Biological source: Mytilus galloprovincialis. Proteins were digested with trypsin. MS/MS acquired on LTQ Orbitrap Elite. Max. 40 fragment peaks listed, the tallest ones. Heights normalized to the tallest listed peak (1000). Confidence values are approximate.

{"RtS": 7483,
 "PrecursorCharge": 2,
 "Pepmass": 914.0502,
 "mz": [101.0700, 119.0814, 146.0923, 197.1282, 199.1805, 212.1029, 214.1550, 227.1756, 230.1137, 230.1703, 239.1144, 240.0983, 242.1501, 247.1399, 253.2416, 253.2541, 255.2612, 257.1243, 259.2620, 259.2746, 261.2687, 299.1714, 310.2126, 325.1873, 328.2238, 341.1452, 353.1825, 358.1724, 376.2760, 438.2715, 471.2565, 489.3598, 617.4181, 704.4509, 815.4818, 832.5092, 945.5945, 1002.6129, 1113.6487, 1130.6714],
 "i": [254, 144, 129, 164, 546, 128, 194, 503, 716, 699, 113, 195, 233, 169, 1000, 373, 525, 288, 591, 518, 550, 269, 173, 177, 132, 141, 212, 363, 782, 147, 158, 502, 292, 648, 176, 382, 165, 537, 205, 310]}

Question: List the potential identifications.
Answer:
- LLTQQIQGLQSQLK[TMT6plex] | firm

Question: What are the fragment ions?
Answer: 376.2760 [y1]; 489.3598 [y2]; 617.4181 [y3]; 704.4509 [y4]; 832.5092 [y5]; 945.5945 [y6]; 1002.6129 [y7]; 1130.6714 [y8]; 227.1756 [b2]; 328.2238 [b3]; 815.4818 [y5-NH3]; 1113.6487 [y8-NH3]; 310.2126 [b3-H2O]; 438.2715 [b4-H2O]; 199.1805 [a2]; 299.1714 [internal IQG]; 358.1724 [internal TQQ]; 471.2565 [internal LTQQ]; 101.0700 [imm. Q]; 230.1703 [tag ion]

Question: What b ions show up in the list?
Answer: b2 and b3.